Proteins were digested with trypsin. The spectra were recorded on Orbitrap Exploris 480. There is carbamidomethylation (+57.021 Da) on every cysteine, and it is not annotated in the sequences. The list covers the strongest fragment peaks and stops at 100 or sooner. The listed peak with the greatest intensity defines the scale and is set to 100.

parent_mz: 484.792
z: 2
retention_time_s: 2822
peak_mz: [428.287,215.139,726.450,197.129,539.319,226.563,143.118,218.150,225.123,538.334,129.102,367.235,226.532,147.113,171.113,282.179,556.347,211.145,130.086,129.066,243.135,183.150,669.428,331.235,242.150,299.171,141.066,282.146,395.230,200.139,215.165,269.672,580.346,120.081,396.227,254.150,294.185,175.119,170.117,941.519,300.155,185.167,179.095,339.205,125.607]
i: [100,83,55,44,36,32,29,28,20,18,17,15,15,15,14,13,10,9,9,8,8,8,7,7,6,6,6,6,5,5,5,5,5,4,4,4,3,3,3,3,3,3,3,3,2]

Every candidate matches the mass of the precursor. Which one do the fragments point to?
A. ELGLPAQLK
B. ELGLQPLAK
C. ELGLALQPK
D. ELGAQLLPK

(B)

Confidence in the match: near certain
Peak identities: y1-H2O at 129.102, y1-NH3 at 130.086, int. LG-CO at 143.118, y1 at 147.113, int. LG at 171.113, int. PL-CO at 183.150, y2-H2O at 200.139, int. PL at 211.145, a2 at 215.139, y2 at 218.150, b2-H2O at 225.123, int. LQ at 242.150, b2 at 243.135, b3-H2O at 282.146, int. PLA at 282.179, int. GLQ at 299.171, b3 at 300.155, y3 at 331.235, int. LQP at 339.205, b4-H2O at 395.230, int. GLQP at 396.227, y4 at 428.287, y5-NH3 at 539.319, y5 at 556.347, y6 at 669.428, y7 at 726.450